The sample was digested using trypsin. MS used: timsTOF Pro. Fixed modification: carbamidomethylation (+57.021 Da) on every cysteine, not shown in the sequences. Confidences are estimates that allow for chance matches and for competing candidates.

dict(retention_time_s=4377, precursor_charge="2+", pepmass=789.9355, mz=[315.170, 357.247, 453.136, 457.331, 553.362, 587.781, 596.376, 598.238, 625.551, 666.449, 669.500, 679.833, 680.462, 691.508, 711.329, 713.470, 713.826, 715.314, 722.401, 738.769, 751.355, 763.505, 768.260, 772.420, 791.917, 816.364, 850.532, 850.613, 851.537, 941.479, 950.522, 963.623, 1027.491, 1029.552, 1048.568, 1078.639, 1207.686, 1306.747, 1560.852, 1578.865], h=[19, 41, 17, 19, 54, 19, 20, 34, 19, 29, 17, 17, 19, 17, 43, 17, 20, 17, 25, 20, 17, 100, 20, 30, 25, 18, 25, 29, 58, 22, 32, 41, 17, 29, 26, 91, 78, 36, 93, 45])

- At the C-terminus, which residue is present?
  That is lysine (K).

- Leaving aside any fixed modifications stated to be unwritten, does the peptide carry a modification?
  The answer is no.

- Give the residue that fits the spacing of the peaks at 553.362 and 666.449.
  Measured gap 113.087 versus residue mass 113.084: a match to leucine or isoleucine (L/I).

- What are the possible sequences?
  NGTVEDLSPIPVPIK
Certainty: 99%

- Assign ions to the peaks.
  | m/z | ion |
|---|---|
| 357.247 | y3 |
| 553.362 | y5 |
| 598.238 | b6-H2O |
| 666.449 | y6 |
| 711.329 | b7-H2O |
| 763.505 | y7 |
| 816.364 | b8 |
| 850.532 | y8 |
| 963.623 | y9 |
| 1078.639 | y10 |
| 1207.686 | y11 |
| 1306.747 | y12 |
| 1578.865 | prec |

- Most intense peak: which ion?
  Identity of m/z 763.505: y7 - the last 7 residues (PIPVPIK), charge 1+.

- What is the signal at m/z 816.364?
  That's b8 at m/z 816.364, in other words the first 8 residues (NGTVEDLS), charge 1+.

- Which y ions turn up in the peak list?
  y3, y5, y6, y7, y8, y9, y10, y11 and y12.